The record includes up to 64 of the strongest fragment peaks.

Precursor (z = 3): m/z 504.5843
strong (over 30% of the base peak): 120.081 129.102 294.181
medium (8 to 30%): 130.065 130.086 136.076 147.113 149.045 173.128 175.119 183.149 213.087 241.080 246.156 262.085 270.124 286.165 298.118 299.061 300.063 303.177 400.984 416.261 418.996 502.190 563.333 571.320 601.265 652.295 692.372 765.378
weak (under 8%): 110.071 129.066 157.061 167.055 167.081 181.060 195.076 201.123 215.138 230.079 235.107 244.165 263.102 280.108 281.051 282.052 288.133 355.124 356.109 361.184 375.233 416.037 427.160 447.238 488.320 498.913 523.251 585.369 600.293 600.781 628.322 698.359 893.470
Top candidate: QEDFVKLENDFK [99%]
Modified residues: none | Calculated monoisotopic mass: 1510.7304 Da | Mass error: +0.5 ppm | Matched intensity: 42% | Backbone bonds with an ion: 6 of 11 | Protein match: glutamate carboxypeptidase II (TRIADDRAFT_64334, B3SAI0) | Precursor neutral mass: 1510.731 Da
Annotation: 120.081 is immonium F, 129.102 is y1-H2O+, 294.181 is y2+, 147.113 is y1+, 130.086 is y1-NH3+, 601.265 is b5-H2O+, 765.378 is y6+, 241.080 is b2-NH3+, 502.190 is b4-H2O+, 652.295 is y5+, 447.238 is y7++, 893.470 is y7+, 523.251 is y4+, 498.913 is precursor-NH3+++, 356.109 is b3-NH3+, 600.781 is b10-H2O++, 355.124 is b3-H2O+, 488.320 is internal FVKL

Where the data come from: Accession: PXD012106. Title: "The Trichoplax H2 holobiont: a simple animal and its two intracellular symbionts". Source species: Trichoplax sp. H2. Experimental condition: material: whole animals. Digestion was done with trypsin. MS/MS on Q Exactive, fragmentation by HCD.